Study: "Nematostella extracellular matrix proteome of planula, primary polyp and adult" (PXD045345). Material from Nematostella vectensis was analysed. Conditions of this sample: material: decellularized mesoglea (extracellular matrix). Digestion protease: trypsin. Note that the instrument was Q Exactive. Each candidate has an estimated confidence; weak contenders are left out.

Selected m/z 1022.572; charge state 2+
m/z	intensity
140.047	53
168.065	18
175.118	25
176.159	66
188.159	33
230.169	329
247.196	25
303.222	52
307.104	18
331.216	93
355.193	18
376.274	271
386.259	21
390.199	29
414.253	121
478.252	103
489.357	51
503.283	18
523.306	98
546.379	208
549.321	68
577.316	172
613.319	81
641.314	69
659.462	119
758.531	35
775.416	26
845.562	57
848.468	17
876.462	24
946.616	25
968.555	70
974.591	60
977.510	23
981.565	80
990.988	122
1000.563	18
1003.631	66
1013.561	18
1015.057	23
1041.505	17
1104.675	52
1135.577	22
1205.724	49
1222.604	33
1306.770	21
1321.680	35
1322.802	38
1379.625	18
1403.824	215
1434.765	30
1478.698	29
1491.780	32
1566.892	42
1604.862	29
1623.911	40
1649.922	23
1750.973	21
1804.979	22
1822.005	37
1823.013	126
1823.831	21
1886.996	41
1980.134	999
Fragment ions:
y1 +K[TMT6plex]: 376.27
y2 +I: 489.36
y3 +G: 546.38
y4 +L: 659.46
y5 +V: 758.53
y6 +S: 845.56
y7 +T: 946.62
y8 +G: 1003.63
y9 +T: 1104.68
y10 +T: 1205.72
y11 +T: 1306.77
y12 +P: 1403.82
y13 +Y: 1566.89
b1 +[TMT6plex]-T: 331.22
b2 +M[Oxidation]: 478.25
b3 +Y: 641.31
b7: 1041.51
y14-CH4SO: 1649.92
b2-CH4SO: 414.25
b3-CH4SO: 577.32
b5-CH4SO: 775.42
b6-CH4SO: 876.46
b7-CH4SO: 977.51
b9-CH4SO: 1135.58
b10-CH4SO: 1222.60
b11-CH4SO: 1321.68
b12-CH4SO: 1434.77
b13-CH4SO: 1491.78
b14-CH4SO: 1604.86
a1: 303.22
a3: 613.32
prec-H2O^2+: 1013.56
tag ion: 230.17
Best match: [TMT6plex]-TM[Oxidation]YPTTTGTSVLGIK[TMT6plex]
P(correct): 99%
Formula: C85[13C]8H156N18[15N]2O28S
Theoretical neutral mass: 2043.1328 Da
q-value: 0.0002
Protein match: Proteasome subunit beta (NEMVEDRAFT_v1g167347, A7S7D6)
Protein positions: 44-58
Organism: Nematostella vectensis
Measured neutral mass: 2043.129 Da
Residues the ladder does not order: none